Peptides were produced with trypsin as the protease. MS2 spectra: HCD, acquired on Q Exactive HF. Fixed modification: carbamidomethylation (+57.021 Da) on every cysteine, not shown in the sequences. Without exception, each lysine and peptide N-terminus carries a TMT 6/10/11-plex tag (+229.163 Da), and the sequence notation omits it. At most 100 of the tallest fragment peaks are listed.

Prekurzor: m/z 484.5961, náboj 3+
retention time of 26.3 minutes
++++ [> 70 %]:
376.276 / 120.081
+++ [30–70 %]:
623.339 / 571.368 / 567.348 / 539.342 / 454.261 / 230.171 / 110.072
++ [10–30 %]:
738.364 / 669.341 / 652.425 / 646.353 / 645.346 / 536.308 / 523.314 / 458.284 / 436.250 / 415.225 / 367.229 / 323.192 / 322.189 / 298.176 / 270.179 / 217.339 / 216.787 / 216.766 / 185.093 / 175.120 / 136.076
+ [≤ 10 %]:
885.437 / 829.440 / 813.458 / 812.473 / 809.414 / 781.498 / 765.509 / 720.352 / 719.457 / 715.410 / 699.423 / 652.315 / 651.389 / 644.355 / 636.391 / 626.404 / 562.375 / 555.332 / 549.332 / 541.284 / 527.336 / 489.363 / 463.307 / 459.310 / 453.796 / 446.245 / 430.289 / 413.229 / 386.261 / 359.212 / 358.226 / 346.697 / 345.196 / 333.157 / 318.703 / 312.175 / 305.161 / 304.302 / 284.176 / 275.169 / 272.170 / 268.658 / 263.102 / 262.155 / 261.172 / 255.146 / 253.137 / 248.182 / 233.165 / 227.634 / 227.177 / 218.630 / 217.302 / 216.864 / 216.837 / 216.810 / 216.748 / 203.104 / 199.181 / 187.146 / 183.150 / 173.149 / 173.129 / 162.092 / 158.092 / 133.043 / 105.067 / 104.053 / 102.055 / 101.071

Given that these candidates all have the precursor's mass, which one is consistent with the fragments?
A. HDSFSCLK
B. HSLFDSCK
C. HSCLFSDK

HSLFDSCK (B). How many b and y ions match? 3 for A, 14 for B and 4 for C.

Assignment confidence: secure, 99%
Annotated peaks: imm. H (110.07) | imm. F (120.08) | imm. C(cam) (133.04) | b2-H2O++ (218.63) | b2++ (227.63) | tag ion (230.17) | FD internal (263.10) | y2++ (268.66) | b3-H2O++ (275.17) | b3++ (284.18) | y3++ (312.18) | b1 (367.23) | y1 (376.28) | b5++ (415.23) | b2-H2O (436.25) | b2 (454.26) | y2 (536.31) | b3-H2O (549.33) | b3 (567.35) | y3 (623.34) | y4-H2O (720.35) | y4 (738.36) | b5 (829.44) | y5 (885.44)